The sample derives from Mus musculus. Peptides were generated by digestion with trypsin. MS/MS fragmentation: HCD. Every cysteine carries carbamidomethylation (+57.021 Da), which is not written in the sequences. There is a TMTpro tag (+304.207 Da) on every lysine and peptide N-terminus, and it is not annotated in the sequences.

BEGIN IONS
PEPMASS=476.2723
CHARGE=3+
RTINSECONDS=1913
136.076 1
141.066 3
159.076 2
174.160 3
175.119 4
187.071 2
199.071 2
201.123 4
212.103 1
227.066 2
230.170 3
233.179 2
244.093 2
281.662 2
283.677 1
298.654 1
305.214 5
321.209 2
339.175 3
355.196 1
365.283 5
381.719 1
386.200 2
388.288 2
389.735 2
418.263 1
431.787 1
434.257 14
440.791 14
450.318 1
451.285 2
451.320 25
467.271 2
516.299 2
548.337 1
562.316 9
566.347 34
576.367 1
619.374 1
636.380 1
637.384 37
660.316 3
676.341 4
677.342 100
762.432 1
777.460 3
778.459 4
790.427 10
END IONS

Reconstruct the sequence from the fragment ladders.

The neutral mass calculated from the precursor m/z 476.2723 and charge 3+ is 1425.795 Da.

y ions, from the C-terminus, starting at water plus a proton (19.018):
y1 451.320: +432.302 = K(+304.21)
y2 566.347: +115.027 = D
y3 637.384: +71.037 = A
MH+ exceeds the last y ion by 789.42, corresponding to a stretch that the mass alone does not identify

The b ladder begins at 1.007 (a proton) and is read from the N-terminus:
b1 434.257: +433.250 = E with the terminal +304.21
b2 562.316: +128.059 = Q
b3 677.342: +115.026 = D
b4 790.427: +113.085 = L/I
Subtracting water and the last b ion from MH+: 618.36 = perhaps K(+304.21) + W (order unknown)

Spectrum assigned to EQDIADK (calc. 1425.796 Da). Caveat: nothing in these steps tells L from I.

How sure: very high, 99%
Ions assigned:
159.08  internal AD-CO
187.07  internal AD
244.09  internal QD
283.68  y2^2
305.21  intact tag
434.26  b1
451.32  y1
548.34  y2-H2O
562.32  b2
566.35  y2
619.37  y3-H2O
637.38  y3
660.32  b3-NH3
677.34  b3
762.43  a4
790.43  b4